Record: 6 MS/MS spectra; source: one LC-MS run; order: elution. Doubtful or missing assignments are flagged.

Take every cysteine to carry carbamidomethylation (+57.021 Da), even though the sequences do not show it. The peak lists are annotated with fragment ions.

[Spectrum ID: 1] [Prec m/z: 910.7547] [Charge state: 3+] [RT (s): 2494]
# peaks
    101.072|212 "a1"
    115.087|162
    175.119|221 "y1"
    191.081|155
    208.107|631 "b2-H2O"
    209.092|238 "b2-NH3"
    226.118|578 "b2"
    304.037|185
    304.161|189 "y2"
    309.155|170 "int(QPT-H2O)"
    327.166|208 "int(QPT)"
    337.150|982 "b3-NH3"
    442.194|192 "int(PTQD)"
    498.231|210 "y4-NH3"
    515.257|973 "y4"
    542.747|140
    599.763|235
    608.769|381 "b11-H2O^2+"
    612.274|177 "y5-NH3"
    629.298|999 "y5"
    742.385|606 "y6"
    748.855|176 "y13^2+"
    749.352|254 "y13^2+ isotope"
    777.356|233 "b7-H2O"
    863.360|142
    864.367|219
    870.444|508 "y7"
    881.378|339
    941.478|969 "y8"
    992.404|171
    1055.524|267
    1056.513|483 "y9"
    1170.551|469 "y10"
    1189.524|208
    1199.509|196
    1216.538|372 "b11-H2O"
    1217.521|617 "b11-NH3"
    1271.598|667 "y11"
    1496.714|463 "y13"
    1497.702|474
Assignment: QPQPTQDSHTNPQTNN[Deamidated]AQINPNER - about even; or QPQPTQDSHTNPQTN[Deamidated]NAQINPNER - about even
Localization is not certain.

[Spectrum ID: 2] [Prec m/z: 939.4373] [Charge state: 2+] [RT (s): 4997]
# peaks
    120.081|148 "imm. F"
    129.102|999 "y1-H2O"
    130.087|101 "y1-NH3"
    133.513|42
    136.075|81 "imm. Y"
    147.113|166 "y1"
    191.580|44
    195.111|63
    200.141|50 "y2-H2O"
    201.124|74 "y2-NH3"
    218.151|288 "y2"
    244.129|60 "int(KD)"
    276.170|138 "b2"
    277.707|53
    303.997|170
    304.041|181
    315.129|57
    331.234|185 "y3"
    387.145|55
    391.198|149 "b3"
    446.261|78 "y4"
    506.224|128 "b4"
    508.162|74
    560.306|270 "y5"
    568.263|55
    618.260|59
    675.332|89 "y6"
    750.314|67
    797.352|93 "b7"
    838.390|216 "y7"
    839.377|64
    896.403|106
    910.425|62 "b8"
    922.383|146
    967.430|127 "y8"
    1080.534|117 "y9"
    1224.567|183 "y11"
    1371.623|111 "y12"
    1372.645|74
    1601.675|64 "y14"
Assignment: FKDDFGSIEYDNDIAK with an M+1 precursor - almost certain
Modifications: none; Share of listed intensity explained: 75%; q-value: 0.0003

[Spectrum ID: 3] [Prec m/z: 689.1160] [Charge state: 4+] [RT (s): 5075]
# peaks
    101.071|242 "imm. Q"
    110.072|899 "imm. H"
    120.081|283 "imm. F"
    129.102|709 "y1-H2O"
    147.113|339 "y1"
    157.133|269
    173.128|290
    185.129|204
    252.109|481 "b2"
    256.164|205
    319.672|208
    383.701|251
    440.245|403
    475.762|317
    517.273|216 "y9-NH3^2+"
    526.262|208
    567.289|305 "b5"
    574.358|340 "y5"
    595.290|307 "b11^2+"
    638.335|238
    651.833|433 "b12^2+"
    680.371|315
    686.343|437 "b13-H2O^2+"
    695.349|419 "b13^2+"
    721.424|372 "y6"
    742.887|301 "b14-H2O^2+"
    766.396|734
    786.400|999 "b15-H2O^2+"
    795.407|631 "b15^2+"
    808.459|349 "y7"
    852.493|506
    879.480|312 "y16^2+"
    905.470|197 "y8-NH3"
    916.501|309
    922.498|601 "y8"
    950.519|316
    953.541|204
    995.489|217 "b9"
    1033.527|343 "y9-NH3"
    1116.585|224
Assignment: HNLTTSQNVHGISLSIQNSFGELKK with an M+1 precursor - almost certain
Modifications: none; Share of listed intensity explained: 65%; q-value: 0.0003

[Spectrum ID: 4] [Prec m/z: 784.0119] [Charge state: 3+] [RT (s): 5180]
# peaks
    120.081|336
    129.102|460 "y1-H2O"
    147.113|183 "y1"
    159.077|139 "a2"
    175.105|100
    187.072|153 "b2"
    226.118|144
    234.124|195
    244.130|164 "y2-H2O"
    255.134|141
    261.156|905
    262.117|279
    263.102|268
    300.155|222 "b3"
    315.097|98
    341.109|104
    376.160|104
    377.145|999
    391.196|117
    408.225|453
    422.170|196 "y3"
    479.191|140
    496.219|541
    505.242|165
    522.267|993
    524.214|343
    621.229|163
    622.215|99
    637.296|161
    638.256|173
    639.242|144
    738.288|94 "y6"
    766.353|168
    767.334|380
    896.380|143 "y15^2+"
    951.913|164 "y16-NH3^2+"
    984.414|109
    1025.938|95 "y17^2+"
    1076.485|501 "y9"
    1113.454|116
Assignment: N[Deamidated]AIMQSYDVNHPLQCGVCDK - more likely than not

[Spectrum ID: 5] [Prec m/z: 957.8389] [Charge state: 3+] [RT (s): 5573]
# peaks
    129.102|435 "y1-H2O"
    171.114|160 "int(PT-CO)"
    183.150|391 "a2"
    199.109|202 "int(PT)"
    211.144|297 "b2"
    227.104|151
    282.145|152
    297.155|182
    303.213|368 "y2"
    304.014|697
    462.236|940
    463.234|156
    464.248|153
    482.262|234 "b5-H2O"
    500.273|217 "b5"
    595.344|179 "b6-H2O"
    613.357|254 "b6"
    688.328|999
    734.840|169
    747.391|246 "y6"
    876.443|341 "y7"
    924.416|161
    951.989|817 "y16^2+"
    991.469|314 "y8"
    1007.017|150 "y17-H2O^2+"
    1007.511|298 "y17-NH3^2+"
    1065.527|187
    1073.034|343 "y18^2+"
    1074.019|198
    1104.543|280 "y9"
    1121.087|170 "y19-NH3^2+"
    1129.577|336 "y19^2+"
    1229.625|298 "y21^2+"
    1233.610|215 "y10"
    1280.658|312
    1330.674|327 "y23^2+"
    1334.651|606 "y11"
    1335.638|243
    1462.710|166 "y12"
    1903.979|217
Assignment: LPTTSLLNQPLTEKTEIDESEIDRK with an M+1 precursor - almost certain
Modifications: none; Share of listed intensity explained: 61%; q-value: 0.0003

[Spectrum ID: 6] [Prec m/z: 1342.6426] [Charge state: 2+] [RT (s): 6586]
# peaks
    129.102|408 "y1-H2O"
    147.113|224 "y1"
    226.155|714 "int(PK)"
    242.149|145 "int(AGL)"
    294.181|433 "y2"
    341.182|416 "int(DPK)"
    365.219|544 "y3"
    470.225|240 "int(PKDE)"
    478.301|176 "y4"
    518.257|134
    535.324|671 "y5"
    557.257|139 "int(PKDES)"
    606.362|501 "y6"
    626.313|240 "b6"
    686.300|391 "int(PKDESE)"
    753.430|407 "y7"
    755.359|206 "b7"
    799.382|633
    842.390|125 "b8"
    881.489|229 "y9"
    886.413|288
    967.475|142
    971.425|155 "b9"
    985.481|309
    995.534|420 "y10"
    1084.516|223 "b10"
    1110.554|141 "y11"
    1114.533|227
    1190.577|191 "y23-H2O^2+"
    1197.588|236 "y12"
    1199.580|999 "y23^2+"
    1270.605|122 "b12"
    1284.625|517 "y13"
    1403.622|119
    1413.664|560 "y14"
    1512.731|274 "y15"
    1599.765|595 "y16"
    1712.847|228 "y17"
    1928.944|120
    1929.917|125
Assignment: GIDPKDESELSVESSDNGAFAGLAFK with an M+1 precursor - almost certain
Modifications: none; Share of listed intensity explained: 84%; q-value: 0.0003

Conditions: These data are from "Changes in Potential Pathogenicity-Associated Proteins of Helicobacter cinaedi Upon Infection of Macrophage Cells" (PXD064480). The material is from Helicobacter cinaedi CCUG 18818 = ATCC BAA-847. Bacterial cells lysed in SDS/urea, reduced with DTT, alkylated with iodoacetamide, trypsin digested, StageTip desalted; nanoLC on 50 cm C18 column, Q Exactive HF-X DDA top-15 HCD; Mascot and X! Tandem search. The sample: strain: ATCC BAA-847. The digest was prepared with trypsin.